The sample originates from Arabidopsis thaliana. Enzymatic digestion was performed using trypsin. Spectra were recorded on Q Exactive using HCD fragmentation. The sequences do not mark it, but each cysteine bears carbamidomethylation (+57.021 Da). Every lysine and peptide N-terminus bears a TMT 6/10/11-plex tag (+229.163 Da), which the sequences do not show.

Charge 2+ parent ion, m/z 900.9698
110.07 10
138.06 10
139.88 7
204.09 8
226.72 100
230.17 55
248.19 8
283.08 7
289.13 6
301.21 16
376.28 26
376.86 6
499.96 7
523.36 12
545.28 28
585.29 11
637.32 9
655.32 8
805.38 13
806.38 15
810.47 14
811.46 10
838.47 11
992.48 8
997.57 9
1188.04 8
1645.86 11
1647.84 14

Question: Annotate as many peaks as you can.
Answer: 376.28 y1 | 523.36 y2 | 810.47 y5 | 301.21 b1 | 545.28 b3 | 805.38 b5 | 230.17 whole tag | 811.46 y5 13C

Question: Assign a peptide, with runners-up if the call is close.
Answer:
1. AEDMESVGTEFK [high]